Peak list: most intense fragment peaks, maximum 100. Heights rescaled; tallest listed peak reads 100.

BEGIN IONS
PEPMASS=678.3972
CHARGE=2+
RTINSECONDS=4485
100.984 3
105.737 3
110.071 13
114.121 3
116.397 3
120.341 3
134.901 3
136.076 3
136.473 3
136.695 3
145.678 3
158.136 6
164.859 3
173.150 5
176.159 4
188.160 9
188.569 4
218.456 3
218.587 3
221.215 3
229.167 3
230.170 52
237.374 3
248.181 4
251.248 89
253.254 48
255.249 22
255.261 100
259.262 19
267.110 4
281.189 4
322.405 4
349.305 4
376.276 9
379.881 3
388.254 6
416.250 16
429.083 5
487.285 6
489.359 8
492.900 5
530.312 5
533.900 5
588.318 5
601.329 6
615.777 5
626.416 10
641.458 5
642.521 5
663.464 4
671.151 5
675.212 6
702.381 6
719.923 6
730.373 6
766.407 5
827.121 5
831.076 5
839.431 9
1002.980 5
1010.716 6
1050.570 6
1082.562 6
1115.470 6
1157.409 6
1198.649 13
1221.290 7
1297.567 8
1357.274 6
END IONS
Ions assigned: 376.276 is y1 +K[TMT6plex]; 489.359 is y2 +L; 626.416 is y3 +H; 416.250 is b1 +[TMT6plex]-W; 487.285 is b2 +A; 601.329 is b3 +N; 730.373 is b4 +E; 388.254 is a1; 702.381 is a4; 110.071 is immonium H; 230.170 is cleaved tag
Sequence: [TMT6plex]-WANEHLK[TMT6plex] (good, 90%)
Theoretical neutral mass: 1354.7763 Da
Error: +2.6 ppm
Bonds covered: 6 of 6
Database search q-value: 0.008
Precursor neutral mass: 1354.780 Da
Order taken from the database: none

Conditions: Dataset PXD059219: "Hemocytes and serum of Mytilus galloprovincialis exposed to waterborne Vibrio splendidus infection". The sample comes from Mytilus galloprovincialis. Conditions of this sample: run type: fraction series; material: hemocytes; tmt mix: 5 control and 5 Vibrio splendidus infected pools; fraction: high pH fraction 6. The sample was digested using trypsin. The measurements were made on LTQ Orbitrap Elite.